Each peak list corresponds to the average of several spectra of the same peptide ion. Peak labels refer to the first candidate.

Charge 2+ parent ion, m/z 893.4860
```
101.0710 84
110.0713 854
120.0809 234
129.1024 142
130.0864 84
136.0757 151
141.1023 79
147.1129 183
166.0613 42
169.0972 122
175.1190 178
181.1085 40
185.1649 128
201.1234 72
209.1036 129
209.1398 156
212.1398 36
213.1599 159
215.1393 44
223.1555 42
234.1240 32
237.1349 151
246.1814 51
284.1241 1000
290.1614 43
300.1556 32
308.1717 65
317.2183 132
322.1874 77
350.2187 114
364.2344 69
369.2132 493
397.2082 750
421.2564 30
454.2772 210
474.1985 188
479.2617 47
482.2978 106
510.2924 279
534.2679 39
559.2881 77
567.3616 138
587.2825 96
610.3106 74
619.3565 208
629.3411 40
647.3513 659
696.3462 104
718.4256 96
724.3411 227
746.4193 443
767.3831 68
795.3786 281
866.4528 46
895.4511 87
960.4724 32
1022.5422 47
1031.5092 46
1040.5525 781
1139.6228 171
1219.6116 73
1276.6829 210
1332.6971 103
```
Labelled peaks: 147.1129 -> y1+ | 246.1814 -> y2+ | 317.2183 -> y3+ | 454.2772 -> y4+ | 567.3616 -> y5+ | 1040.5525 -> y9+ | 1139.6228 -> y10+ | 1276.6829 -> y11+ | 169.0972 -> b2+ | 284.1241 -> b3+ | 397.2082 -> b4+ | 510.2924 -> b5+ | 647.3513 -> b6+ | 746.4193 -> b7+ | 1219.6116 -> b11+ | 610.3106 -> b11++ | 1332.6971 -> b12+ | 129.1024 -> y1-H2O+ | 130.0864 -> y1-NH3+ | 1022.5422 -> y9-H2O+ | 629.3411 -> b6-H2O+ | 141.1023 -> a2+ | 369.2132 -> a4+ | 482.2978 -> a5+ | 619.3565 -> a6+ | 718.4256 -> a7+ | 181.1085 -> int. HA-CO | 209.1036 -> int. HA | 209.1398 -> int. HV-CO | 237.1349 -> int. HV | 300.1556 -> int. ADI | 308.1717 -> int. HAV | 322.1874 -> int. LHA | 350.2187 -> int. IHV | 364.2344 -> int. IIH | 421.2564 -> int. LHAV | 474.1985 -> int. PFND | 479.2617 -> int. DIIH | 587.2825 -> int. PFNDL | 724.3411 -> int. PFNDLH | 110.0713 -> imm H | 120.0809 -> imm F
Putative IDs:
1. PADIIHVPFNDLHAVK (very strong, 99%)
Bonds covered: 11 of 15 | Protein: Acetylornithine/succinyldiaminopimelate aminotransferase (argD, P18335) | Protein positions: 165-180 | Organism: Escherichia coli | Order not fixed by the main ion series: P1-A2, P8-D11

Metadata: Biological source: Escherichia coli. Fragmented by HCD.